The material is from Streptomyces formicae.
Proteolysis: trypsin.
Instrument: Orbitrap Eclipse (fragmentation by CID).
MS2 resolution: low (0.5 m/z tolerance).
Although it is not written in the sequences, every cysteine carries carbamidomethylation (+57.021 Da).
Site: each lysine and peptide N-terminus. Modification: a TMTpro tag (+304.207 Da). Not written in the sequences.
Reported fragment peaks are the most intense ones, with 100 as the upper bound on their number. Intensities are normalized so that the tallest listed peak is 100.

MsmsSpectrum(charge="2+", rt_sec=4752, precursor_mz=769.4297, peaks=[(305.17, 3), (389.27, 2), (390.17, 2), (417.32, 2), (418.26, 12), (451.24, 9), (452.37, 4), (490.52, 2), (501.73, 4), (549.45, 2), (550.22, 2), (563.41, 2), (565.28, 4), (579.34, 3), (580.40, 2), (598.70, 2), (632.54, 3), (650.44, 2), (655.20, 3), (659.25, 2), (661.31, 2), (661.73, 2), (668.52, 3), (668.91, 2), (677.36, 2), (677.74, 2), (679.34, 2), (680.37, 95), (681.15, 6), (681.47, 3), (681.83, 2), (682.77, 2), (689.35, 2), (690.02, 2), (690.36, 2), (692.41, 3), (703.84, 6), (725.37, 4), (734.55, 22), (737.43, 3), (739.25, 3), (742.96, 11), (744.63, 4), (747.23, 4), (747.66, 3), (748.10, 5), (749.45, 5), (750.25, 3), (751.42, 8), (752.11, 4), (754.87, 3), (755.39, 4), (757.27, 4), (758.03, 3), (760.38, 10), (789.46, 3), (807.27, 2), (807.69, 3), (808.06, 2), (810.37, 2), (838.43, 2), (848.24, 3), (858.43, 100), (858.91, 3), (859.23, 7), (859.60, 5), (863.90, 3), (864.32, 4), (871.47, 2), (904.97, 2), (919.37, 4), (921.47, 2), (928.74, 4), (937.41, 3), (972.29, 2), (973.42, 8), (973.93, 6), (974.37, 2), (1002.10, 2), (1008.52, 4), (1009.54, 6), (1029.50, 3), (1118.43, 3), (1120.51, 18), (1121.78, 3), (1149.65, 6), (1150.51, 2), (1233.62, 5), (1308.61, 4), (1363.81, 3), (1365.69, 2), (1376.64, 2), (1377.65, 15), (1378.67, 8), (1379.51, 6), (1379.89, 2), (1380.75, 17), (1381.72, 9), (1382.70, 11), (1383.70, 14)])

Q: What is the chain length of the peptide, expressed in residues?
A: Number of residues: 11.

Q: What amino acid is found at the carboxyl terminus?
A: Arginine, R.

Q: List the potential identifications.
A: LFDPATAELTR 95%

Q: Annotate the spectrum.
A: y3+ 389.27, b1+ 418.26, b2+ 565.28, b3+ 680.37, a4+ 749.45, parent-H2O++ 760.38, y8+ 858.43, y9+ 973.42, y10+ 1120.51, b8+ 1149.65, b8+ isotope 1150.51, b10+ 1363.81

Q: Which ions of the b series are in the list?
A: b1, b2, b3, b8 and b10.

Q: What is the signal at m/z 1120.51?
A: The signal at m/z 1120.51 is annotated y10+: the last 10 residues (FDPATAELTR), charge 1+.